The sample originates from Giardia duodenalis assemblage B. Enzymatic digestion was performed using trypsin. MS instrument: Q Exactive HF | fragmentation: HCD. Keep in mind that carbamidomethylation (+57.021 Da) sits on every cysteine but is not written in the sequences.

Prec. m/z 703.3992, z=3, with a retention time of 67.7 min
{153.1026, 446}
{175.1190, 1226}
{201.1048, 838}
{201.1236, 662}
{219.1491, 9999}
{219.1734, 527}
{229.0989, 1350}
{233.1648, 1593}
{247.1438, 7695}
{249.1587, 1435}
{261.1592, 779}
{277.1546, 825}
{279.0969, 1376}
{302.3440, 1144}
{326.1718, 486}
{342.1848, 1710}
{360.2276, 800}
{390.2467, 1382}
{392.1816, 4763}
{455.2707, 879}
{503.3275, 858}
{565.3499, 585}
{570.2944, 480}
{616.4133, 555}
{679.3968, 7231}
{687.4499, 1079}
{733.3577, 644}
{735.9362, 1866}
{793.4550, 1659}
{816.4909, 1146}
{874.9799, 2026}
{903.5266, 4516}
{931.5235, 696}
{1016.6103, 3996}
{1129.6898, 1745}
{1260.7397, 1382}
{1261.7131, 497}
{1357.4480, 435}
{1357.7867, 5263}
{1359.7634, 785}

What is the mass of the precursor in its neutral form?
Mass (neutral) 2107.176 Da, computed as (m/z − 1.00728) × 3.

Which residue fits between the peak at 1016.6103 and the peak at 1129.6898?
The difference is 113.0795, which corresponds to leucine or isoleucine (L/I), residue mass 113.0841.

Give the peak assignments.
y1 = 175.1190 | y3 = 390.2467 | y4 = 503.3275 | y5 = 616.4133 | y6 = 687.4499 | y7 = 816.4909 | y8 = 903.5266 | y9 = 1016.6103 | y10 = 1129.6898 | y10^2 = 565.3499 | y11 = 1260.7397 | y12 = 1357.7867 | y12^2 = 679.3968 | y13^2 = 735.9362 | y14^2 = 793.4550 | y15^2 = 874.9799 | y16^2 = 931.5235 | b2 = 247.1438 | b3 = 360.2276 | a2 = 219.1491 | int PM-CO = 201.1048 | int LS = 201.1236 | int PM = 229.0989 | int FI-CO = 233.1648 | int IY-CO = 249.1587 | int FI = 261.1592 | int IY = 277.1546 | int YD = 279.0969 | int DLP = 326.1718 | int LPM = 342.1848 | int IYD = 392.1816 | int LPML = 455.2707

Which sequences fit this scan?
1. VFIYDLPMLLSEALISKR [99%]

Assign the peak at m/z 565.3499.
At m/z 565.3499 the ion is y10^2, which denotes the last 10 residues (LLSEALISKR), charge 2+.